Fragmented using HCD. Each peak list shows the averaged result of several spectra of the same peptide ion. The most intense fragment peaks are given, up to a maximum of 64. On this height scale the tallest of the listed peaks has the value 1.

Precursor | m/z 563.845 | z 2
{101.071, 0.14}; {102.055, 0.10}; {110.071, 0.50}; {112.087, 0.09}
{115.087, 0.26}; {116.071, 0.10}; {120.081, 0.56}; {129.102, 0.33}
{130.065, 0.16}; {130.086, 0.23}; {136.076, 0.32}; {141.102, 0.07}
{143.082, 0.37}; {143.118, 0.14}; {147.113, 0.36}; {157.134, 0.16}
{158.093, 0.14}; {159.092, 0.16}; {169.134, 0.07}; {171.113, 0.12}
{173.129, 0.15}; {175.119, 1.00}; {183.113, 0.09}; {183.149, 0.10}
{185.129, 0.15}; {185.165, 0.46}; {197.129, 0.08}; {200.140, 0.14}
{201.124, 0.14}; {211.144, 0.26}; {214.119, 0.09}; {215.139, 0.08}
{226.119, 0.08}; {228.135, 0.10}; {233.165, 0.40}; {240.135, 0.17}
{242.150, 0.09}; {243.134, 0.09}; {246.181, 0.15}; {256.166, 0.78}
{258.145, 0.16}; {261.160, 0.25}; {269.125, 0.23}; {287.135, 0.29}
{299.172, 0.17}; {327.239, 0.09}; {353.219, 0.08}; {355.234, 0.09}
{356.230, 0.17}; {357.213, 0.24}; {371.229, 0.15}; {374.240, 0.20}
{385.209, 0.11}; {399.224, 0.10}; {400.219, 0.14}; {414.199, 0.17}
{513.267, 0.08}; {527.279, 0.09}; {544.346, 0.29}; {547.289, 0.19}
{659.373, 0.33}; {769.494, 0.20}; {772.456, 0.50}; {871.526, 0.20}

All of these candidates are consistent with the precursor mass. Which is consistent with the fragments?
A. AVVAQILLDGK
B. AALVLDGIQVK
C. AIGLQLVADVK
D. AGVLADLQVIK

The answer is B, AALVLDGIQVK. Tally of matched b and y ions: 2 for A, 10 for B, 6 for C and 3 for D.

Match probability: 99%
Labelled peaks: 256.166 [b3]; 772.456 [y7]; 143.082 [b2]; 147.113 [y1]; 129.102 [y1-H2O]; 659.373 [y6]; 544.346 [y5]; 115.087 [a2]; 357.213 [y3-NH3]; 130.086 [y1-NH3]; 871.526 [y8]; 374.240 [y3]; 356.230 [y3-H2O]; 414.199 [internal-DGIQ]; 299.172 [internal-GIQ]; 246.181 [y2]; 101.071 [imm. Q]; 385.209 [internal-VLDG]; 399.224 [internal-LDGI]; 355.234 [b4]; 327.239 [a4]